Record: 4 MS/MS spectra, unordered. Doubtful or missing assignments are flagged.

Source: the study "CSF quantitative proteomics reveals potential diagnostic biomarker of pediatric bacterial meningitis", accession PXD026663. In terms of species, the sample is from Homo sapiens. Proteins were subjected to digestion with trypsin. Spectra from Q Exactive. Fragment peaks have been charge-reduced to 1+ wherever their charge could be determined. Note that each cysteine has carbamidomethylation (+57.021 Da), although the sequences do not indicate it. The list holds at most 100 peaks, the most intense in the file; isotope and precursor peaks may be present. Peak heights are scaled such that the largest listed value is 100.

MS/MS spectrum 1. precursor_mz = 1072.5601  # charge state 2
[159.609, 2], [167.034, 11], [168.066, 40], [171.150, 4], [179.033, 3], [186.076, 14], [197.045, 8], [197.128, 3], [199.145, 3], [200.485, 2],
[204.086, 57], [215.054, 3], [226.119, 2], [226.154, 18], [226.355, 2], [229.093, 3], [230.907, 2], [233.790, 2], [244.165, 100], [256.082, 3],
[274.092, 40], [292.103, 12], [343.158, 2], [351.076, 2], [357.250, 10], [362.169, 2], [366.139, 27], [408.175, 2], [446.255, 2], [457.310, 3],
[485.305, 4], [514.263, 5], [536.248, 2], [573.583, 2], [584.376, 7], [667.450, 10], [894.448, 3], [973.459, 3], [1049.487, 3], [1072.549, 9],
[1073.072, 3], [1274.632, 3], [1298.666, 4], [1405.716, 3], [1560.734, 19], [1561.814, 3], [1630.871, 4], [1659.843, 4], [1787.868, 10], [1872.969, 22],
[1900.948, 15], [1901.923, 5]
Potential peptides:
  VVNNSPQPQNVVFDVQIPK with a sodium ion in place of a proton (+21.982 Da) (unlocalised) | tentative
Identified fragments: y2 +PK 244.17; y3 +I 357.25; y4 +Q 485.31; y5 +V 584.38; y14 1630.87; b2 +VV 199.15; b5 +NNS 514.26; b14 1560.73; b16 +VQ 1787.87; b17 +I 1900.95; y2-H2O 226.15; b13-H2O 1405.72; a2 171.15; a17 1872.97

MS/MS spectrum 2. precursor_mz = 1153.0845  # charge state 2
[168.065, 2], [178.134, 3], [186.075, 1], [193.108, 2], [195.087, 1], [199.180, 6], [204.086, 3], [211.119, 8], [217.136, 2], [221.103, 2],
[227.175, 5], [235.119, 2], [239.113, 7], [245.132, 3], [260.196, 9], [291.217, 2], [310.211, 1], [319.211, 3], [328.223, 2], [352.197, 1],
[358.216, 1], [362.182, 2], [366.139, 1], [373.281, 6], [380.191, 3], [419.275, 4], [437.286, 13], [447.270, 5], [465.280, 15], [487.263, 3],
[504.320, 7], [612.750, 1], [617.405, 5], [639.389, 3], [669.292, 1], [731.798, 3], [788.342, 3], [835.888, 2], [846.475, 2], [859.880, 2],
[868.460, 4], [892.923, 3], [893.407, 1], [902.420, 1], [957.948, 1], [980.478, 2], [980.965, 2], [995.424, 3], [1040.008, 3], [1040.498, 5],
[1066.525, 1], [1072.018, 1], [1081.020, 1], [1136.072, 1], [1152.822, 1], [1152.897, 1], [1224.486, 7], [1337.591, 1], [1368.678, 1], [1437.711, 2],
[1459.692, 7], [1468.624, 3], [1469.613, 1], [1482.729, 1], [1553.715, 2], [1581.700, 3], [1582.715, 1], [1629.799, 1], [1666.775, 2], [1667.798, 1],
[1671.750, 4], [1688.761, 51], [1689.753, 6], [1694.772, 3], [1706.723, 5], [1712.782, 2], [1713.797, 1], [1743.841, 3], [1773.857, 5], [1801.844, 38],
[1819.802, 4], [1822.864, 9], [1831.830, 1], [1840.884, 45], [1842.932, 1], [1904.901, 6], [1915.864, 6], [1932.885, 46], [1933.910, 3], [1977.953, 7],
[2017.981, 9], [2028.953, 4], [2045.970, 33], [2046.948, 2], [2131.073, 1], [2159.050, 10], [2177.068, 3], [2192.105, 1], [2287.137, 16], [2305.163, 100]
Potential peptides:
  IITHPNFNGNTLDNDIMLIK with a sodium ion in place of a proton (+21.982 Da); the site is not settled | fairly confident
Identified fragments: y2 +IK 260.20; y3 +L 373.28; y4 +M 504.32; y5 +I 617.41; y7 +ND[Cation:Na] 868.46; y12 1368.68; y13 +N 1482.73; y14 +F 1629.80; y15 +N 1743.84; y16 +P 1840.88; y17 +H 1977.95; y18(2+) +T 1040.01; b2 +II 227.18; b3 +T 328.22; b4 +H 465.28; b13 1437.71; b15 +ND[Cation:Na] 1688.76; b16 +I 1801.84; b17 +M 1932.89; b18 +L 2045.97; b19 +I 2159.05; y16-H2O 1822.86; y17-H2O(2+) 980.48; y17-NH3(2+) 980.97; b3-H2O 310.21; b4-H2O 447.27; b15-NH3 1671.75; b15-H2O(2+) 835.89; b17-NH3 1915.86; b17-H2O(2+) 957.95; b18-NH3 2028.95; a2 199.18; a4 437.29; a16 1773.86; a17 1904.90; a18 2017.98; a19 2131.07; precursor 2305.16; internal TH-CO 211.12; internal IM-CO 217.14; internal TH-H2O 221.10; internal HP 235.12; internal TH 239.11; internal IM 245.13; internal ITH 352.20; internal IML 358.22; b15+i 1689.75

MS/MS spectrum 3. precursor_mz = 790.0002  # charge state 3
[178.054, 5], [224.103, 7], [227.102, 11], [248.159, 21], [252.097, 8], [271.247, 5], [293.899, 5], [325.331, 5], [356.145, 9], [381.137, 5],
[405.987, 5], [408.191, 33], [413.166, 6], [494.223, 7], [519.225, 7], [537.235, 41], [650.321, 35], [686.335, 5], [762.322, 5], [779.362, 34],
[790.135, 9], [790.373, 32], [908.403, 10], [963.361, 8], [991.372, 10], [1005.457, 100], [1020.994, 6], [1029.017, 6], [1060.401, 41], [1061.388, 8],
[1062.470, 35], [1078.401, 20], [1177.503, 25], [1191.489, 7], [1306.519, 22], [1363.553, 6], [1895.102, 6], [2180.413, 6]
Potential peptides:
  ATFGCHD[Dehydrated]GYSLDGPEEIECTK | tentative
  AT[Dehydrated]FGCHDGYSLDGPEEIECTK | doubtful
  ATFGCHDGYS[Dehydrated]LDGPEEIECTK | doubtful
Identified fragments for the leading candidate: y2 +TK 248.16; y3 +C 408.19; y4 +E 537.24; y5 +I 650.32; y6 +E 779.36; y7 +E 908.40; y8 +P 1005.46; y9 +G 1062.47; y10 +D 1177.50; b9 991.37; b10 +S 1078.40; b11 +L 1191.49; b12 +D 1306.52; y4-H2O 519.23; y8-H2O(2+) 494.22; b10-H2O 1060.40; internal PE 227.10; internal PEE 356.15; internal GPEE 413.17

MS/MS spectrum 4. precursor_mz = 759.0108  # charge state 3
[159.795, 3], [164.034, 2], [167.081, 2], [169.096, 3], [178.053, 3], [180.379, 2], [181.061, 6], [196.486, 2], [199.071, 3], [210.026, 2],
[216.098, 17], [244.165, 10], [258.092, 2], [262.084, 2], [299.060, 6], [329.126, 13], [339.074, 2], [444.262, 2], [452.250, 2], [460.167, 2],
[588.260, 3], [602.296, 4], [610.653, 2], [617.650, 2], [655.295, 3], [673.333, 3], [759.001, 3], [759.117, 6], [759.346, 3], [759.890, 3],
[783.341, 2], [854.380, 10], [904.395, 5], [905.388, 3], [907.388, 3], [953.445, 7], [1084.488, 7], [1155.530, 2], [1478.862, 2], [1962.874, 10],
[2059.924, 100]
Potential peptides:
  SQPPEKTEESPSAPDAPTCPK, carrying a sodium ion in place of a proton (+21.982 Da) at an undetermined site | tentative
Identified fragments: y2 +PK 244.17; y5 +PTC 602.30; y6 +A 673.33; y8 +PD[Cation:Na] 907.39; y18 1962.87; y19 +P 2059.92; b2 +SQ 216.10; b2-NH3 199.07; internal AP 169.10; internal CP 258.09; internal TC 262.08; internal PPEK 452.25